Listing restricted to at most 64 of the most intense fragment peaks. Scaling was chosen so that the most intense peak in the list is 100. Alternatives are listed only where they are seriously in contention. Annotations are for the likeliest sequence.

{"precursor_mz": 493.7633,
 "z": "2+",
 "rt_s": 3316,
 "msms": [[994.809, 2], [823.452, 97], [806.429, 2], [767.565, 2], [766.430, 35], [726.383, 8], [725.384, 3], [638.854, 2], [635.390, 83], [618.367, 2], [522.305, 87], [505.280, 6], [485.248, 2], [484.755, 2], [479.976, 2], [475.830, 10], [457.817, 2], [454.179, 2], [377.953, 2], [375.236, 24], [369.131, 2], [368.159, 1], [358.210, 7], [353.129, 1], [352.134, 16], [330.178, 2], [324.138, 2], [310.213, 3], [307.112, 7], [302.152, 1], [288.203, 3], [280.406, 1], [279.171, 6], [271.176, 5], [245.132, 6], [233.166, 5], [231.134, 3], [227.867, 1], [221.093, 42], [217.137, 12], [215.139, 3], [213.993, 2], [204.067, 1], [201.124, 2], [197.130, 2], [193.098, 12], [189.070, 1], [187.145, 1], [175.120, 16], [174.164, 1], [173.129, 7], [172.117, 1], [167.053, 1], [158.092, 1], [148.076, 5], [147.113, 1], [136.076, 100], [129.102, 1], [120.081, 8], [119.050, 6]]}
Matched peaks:
  175.120 y1+ +R
  288.203 y2+ +I
  375.236 y3+ +S
  522.305 y4+ +F
  635.390 y5+ +L
  766.430 y6+ +M
  823.452 y7+ +G
  221.093 b2+ +YG
  352.134 b3+ +M
  158.092 y1-NH3+
  271.176 y2-NH3+
  358.210 y3-NH3+
  505.280 y4-NH3+
  618.367 y5-NH3+
  806.429 y7-NH3+
  193.098 a2+
  324.138 a3+
  484.755 precursor-H2O++
  485.248 precursor-NH3++
  173.129 internal SI-CO
  189.070 internal GM
  201.124 internal SI
  217.137 internal ML-CO
  245.132 internal ML
  302.152 internal GML
  120.081 imm F
  136.076 imm Y
Interpretation: YGMLFSIR [confident, 99%]
Modified residues: none | Protein: Trafficking protein particle complex subunit 1 (TRAPPC1, Q9Y5R8) | Measured neutral mass: 985.512 Da | Stretches of unproven order: none

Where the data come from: Material from Homo sapiens was analysed. MS2 fragmentation method: HCD.